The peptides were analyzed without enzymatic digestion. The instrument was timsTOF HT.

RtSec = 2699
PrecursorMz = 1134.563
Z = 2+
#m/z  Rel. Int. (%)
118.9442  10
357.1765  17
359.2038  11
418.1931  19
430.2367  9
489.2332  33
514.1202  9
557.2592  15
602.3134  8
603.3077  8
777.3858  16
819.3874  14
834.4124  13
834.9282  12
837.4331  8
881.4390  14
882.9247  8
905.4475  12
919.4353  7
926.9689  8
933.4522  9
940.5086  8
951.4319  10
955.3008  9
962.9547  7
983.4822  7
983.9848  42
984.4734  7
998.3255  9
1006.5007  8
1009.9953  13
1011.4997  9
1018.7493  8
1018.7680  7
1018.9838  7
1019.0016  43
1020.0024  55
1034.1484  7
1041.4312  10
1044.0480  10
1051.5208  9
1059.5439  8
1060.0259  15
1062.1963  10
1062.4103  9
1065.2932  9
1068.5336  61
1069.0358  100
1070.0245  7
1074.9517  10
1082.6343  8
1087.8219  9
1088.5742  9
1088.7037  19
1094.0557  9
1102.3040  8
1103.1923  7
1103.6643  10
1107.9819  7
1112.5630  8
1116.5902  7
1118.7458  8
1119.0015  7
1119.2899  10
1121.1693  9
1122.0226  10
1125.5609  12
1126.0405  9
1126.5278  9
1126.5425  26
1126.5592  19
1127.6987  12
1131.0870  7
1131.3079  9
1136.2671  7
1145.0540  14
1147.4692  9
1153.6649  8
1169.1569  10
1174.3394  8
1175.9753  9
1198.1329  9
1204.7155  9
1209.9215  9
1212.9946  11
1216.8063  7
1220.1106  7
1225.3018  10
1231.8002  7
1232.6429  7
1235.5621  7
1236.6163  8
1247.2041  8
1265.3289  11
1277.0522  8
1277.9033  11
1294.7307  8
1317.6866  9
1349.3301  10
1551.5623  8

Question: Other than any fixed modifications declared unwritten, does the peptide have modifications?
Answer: No, none to report.

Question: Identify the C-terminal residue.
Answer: Asparagine, N.

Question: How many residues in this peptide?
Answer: 22 residues in total.

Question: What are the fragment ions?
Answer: 418.1931 [y4], 489.2332 [y5], 602.3134 [y6], 951.4319 [y9], 359.2038 [b3], 430.2367 [b4], 777.3858 [b7], 834.4124 [b8], 905.4475 [b9], 1317.6866 [b13], 983.4822 [b19 2+], 1019.0016 [b20 2+], 1068.5336 [b21 2+], 819.3874 [y8-NH3], 881.4390 [b17-H2O 2+], 1009.9953 [b20-H2O 2+], 1060.0259 [b21-NH3 2+], 1125.5609 [p-H2O 2+], 1126.0405 [p-NH3 2+], 357.1765 [int. ADAV], 1069.0358 [b21 2+ isotope]

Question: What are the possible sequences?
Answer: TTRAPSYGAGELLDFSLADAVN (secure, 99%)

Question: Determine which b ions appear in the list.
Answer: b3, b4, b7, b8, b9, b13, b19, b20 and b21.